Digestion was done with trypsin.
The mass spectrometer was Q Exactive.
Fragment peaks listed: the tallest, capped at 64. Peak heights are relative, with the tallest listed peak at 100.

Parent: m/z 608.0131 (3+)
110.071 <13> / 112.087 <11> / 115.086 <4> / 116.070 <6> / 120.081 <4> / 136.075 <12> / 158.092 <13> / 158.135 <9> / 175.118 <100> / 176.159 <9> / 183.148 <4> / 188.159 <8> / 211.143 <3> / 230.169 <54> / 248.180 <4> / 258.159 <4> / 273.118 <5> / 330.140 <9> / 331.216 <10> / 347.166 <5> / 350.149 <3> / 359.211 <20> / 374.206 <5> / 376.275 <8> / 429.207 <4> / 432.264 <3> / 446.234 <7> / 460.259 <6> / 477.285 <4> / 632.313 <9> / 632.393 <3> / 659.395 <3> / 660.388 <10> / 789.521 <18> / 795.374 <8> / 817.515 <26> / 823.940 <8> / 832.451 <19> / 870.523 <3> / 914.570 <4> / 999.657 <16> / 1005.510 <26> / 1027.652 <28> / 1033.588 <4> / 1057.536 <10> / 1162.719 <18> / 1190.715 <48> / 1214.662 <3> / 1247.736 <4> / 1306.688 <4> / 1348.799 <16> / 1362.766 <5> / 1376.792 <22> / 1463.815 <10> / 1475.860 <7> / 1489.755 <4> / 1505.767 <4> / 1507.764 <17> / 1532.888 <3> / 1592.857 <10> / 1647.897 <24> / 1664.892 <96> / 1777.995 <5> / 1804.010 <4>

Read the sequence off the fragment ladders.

The precursor's neutral mass is 1821.017 Da, given m/z 608.0131 and charge 3+.

For the y series, read from the C-terminus and start from water plus a proton (19.018):
y1 175.118: +156.100 = R
y3 347.166: +172.048 = possibly D + G (order not shown)
y4 446.234: +99.068 = V
y5 632.313: +186.079 = W
y6 795.374: +163.061 = Y
y8 1005.510: +210.136 = possibly L/I + P (order not shown)
y9 1362.766: +357.256 = K(+229.16)
y10 1463.815: +101.049 = T
From the last y ion to the intact peptide (MH+): 358.21 = E with the terminal +229.16

We read the b series from the N-terminus, starting from a proton (1.007):
b1 359.211: +358.204 = E with the terminal +229.16
b2 460.259: +101.048 = T
b3 817.515: +357.256 = K(+229.16)
b4 914.570: +97.055 = P
b5 1027.652: +113.082 = L/I
b6 1190.715: +163.063 = Y
b7 1376.792: +186.077 = W
b8 1475.860: +99.068 = V
b9 1532.888: +57.028 = G
b10 1647.897: +115.009 = D
Last b ion to whole peptide (MH+, less water): 156.12 = R

For the matched peptide, [TMT6plex]-ETK[TMT6plex]PLYWVGDR, the calculated mass is 1821.019 Da. Note that the steps do not separate L from I.

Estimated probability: 0.99
Ion assignments: y1 at 175.118, intact tag at 230.169, b6 at 1190.715, b5 at 1027.652, y8 at 1005.510, b3 at 817.515, b10 at 1647.897, b7 at 1376.792, b1 at 359.211, a3 at 789.521, a6 at 1162.719, a7 at 1348.799, a5 at 999.657, y1-NH3 at 158.092, imm. Y at 136.075, imm. R-NH3 at 112.087, y10 at 1463.815, a1 at 331.216, y5 at 632.313, y3-NH3 at 330.140, y6 at 795.374, b8 at 1475.860, y4 at 446.234, b2 at 460.259, y3 at 347.166, y2-NH3 at 273.118, internal PLY at 374.206, y9 at 1362.766, internal PL-CO at 183.148, y4-NH3 at 429.207, b4 at 914.570, a2 at 432.264, internal PL at 211.143, internal YW at 350.149, b9 at 1532.888